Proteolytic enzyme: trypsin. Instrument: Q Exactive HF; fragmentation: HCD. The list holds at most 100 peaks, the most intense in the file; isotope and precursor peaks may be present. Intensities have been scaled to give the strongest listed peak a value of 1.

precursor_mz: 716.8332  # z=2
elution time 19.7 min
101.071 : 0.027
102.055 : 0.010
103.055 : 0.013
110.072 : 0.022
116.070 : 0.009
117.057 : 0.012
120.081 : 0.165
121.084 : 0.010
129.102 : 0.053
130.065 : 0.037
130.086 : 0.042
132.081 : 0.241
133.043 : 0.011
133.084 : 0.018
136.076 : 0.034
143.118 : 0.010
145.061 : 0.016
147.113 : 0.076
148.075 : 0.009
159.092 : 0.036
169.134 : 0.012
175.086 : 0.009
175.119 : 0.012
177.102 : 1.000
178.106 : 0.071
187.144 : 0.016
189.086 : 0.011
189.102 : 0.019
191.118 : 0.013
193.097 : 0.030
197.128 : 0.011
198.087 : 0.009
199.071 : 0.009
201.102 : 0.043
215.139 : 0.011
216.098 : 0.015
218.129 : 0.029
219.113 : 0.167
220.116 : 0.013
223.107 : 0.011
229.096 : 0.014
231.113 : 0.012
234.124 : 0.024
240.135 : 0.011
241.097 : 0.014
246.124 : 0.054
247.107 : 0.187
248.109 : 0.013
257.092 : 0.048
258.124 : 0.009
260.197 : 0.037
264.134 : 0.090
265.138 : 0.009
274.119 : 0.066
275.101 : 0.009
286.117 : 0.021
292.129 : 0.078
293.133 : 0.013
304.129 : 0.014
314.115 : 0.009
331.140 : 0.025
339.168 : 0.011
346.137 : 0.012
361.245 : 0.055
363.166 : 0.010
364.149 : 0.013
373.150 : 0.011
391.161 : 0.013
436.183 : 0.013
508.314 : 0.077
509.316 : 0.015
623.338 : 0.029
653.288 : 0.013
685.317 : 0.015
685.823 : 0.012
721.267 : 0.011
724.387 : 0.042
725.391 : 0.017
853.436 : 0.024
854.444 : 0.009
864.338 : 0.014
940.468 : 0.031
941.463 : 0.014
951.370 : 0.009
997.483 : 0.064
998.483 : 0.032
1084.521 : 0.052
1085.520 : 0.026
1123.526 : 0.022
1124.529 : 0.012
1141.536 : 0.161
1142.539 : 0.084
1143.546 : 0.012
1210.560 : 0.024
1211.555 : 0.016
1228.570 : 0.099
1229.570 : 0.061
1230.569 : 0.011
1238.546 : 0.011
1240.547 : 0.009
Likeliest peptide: [Carbamidomethyl]-FSGSGSETDFTLK
Estimated probability: 80%
Observed mass: 1431.652 Da
Fragment assignments:
  147.113 y1
  260.197 y2
  361.245 y3
  508.314 y4
  623.338 y5
  724.387 y6
  853.436 y7
  940.468 y8
  997.483 y9
  1084.521 y10
  1141.536 y11
  1228.570 y12
  292.129 b2
  436.183 b4
  129.102 y1-H2O
  130.086 y1-NH3
  1123.526 y11-H2O
  1210.560 y12-H2O
  274.119 b2-H2O
  331.140 b3-H2O
  177.102 a1
  264.134 a2
  145.061 int SG
  187.144 int TL-CO
  197.128 int TL-H2O
  215.139 int TL
  346.137 int TDF-H2O
  364.149 int TDF
  102.055 imm E
  120.081 imm F
  121.084 imm F isotope
  178.106 a1 isotope
  265.138 a2 isotope
  293.133 b2 isotope
  509.316 y4 isotope
  725.391 y6 isotope
  854.444 y7 isotope
  941.463 y8 isotope
  998.483 y9 isotope
  1085.520 y10 isotope
  1124.529 y11-H2O isotope
  1142.539 y11 isotope
  1143.546 y11 2nd isotope
  1211.555 y12-H2O isotope
  1229.570 y12 isotope
  1230.569 y12 2nd isotope